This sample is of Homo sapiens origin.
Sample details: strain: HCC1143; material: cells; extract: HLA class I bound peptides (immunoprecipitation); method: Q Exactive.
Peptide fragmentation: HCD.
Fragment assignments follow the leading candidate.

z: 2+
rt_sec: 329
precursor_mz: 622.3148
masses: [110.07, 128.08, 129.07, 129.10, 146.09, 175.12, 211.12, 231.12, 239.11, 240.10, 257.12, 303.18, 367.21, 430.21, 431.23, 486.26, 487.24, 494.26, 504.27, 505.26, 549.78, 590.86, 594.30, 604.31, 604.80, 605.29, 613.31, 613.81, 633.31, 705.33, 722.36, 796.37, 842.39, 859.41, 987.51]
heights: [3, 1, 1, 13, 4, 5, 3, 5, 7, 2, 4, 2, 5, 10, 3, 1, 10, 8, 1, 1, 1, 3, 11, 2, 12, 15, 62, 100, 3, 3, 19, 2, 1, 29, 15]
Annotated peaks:
y1	175.12
y2	303.18
y3	431.23
y4	594.30
y5	722.36
y6	859.41
y6²⁺	430.21
y7	987.51
y7²⁺	494.26
b2	257.12
y5-NH3	705.33
y6-NH3	842.39
b2-H2O	239.11
b2-NH3	240.10
b3-H2O	367.21
b4-H2O	504.27
b4-NH3	505.26
b5-NH3	633.31
b6-NH3	796.37
parent-H2O²⁺	613.31
parent-NH3²⁺	613.81
Imm-H	110.07
Candidate: QQKHQYQQR - very high
Modifications: none | Formula: C52H82N20O16 | Calculated mass: 1242.6218 Da | Error: -5.4 ppm | Explained intensity: 81% | Bond coverage: 7 of 8 | Protein match: Eukaryotic translation initiation factor 3 subunit H (EIF3H, O15372) | Measured neutral mass: 1242.615 Da | Order taken from the database: none